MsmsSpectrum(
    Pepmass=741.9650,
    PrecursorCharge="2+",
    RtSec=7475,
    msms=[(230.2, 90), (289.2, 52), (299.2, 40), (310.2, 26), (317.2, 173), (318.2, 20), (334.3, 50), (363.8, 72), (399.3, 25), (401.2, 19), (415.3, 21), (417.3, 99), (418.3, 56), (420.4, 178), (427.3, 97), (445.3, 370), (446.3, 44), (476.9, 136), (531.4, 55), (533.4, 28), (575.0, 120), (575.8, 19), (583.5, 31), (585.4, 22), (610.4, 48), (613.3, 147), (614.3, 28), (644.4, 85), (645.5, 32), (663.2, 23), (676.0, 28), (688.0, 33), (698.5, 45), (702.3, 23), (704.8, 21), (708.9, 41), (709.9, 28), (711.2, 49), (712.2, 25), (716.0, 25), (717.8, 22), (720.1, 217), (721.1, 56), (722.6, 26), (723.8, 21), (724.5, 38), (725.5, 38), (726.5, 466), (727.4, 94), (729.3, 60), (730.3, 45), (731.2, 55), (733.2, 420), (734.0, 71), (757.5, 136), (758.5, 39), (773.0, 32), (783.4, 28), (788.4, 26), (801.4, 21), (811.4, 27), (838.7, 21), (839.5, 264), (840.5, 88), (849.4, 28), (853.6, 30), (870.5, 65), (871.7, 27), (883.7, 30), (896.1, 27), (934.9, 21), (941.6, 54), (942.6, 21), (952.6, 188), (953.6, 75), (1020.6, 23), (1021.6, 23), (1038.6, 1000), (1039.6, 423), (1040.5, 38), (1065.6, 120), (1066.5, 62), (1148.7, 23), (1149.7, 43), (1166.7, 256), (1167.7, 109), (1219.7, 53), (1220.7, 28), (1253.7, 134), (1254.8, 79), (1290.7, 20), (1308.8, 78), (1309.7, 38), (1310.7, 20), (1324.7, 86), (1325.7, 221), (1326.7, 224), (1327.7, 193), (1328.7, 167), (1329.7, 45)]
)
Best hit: [+229.1629]-SQPAILLLTAAR
How sure: near certain, 99%
Mods: a TMT 6/10/11-plex tag on the N-terminus
Monoisotopic mass: 1481.9133 Da
Matched intensity: 61%
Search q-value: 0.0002
Protein: Torsin-1A-interacting protein 1 (TOR1AIP1, Q5JTV8)
Location: 405-416
Species: Homo sapiens
Precursor neutral mass: 1481.915 Da
Interpreted peaks: a1 289.2; y3-H2O 299.2; y3 or b1 317.2; y4-NH3 401.2; a2 417.3; b2-H2O 427.3; b2 445.3; b2 M+1 446.3; y5 531.4; y11-H2O^2 575.0; a4 585.4; b4 613.3; b4 M+1 614.3; y6 644.4; y6 M+1 645.5; a5 698.5; b5 726.5; b5 M+1 727.4; precursor-H2O^2 733.2; y7 757.5; y7 M+1 758.5; b6 839.5; b6 M+1 840.5; y8-NH3 853.6; y8 870.5; y8 M+1 871.7; y9 941.6; y9 M+1 942.6; b7 952.6; b7 M+1 953.6; y10-H2O 1020.6; y10 1038.6; y10 M+1 1039.6; b8 1065.6; b8 M+1 1066.5; y11 or b9 1166.7; b10-H2O 1219.7; b11 1308.8; b11 M+1 1309.7

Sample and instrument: This one is from Homo sapiens. Conditions of this sample: strain: OCI-AML3; material: cells. The digestion used trypsin. MS/MS fragmentation: CID. Fragment tolerance: 0.5 m/z.